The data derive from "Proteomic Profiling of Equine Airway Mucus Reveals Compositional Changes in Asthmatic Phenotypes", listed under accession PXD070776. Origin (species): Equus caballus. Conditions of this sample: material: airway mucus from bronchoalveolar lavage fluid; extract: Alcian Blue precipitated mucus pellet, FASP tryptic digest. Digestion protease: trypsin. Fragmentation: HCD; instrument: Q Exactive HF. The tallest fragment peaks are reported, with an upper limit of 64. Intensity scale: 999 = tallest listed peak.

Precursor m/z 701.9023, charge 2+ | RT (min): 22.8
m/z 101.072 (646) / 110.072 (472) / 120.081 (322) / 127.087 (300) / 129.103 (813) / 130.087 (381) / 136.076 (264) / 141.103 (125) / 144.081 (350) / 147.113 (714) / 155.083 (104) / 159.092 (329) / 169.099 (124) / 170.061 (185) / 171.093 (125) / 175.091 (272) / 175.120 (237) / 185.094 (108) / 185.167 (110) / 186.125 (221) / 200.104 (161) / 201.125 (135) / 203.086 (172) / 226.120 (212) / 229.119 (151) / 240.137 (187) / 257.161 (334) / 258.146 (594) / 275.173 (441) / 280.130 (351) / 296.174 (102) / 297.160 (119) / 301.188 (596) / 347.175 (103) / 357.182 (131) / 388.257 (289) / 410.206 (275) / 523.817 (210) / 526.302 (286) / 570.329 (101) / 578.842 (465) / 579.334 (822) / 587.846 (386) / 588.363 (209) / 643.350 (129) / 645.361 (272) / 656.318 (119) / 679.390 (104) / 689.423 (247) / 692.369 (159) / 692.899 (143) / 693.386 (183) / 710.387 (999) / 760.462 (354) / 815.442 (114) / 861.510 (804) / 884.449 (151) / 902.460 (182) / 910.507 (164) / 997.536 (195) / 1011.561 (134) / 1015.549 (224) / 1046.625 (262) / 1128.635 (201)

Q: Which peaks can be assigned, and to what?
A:
* 147.11 = y1
* 275.17 = y2
* 388.26 = y3
* 689.42 = y6
* 760.46 = y7
* 861.51 = y8
* 1046.63 = y9
* 523.82 = y9²⁺
* 587.85 = y10²⁺
* 645.36 = y11²⁺
* 229.12 = b2
* 357.18 = b3
* 643.35 = b5
* 902.46 = b8
* 1015.55 = b9
* 1128.64 = b10
* 129.10 = y1-H2O
* 130.09 = y1-NH3
* 257.16 = y2-H2O
* 258.15 = y2-NH3
* 578.84 = y10-H2O²⁺
* 579.33 = y10-NH3²⁺
* 884.45 = b8-H2O
* 997.54 = b9-H2O
* 201.13 = a2
* 692.90 = prec-H2O²⁺
* 693.39 = prec-NH3²⁺
* 101.07 = imm Q

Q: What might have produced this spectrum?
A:
1. LDQK(cam)TATSLLQK (prob. 0.90)

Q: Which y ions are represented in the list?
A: y1, y2, y3, y6, y7, y8, y9, y10 and y11.

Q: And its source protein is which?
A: Carboxylic ester hydrolase (LOC100050992, A0A3Q2HQV6), residues 416 to 427; number of other genes with the same peptide: 1.

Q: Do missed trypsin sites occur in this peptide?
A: No, none.

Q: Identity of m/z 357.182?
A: The peak at m/z 357.182 is assigned to b3, which represents the first 3 residues (LDQ), charge 1+.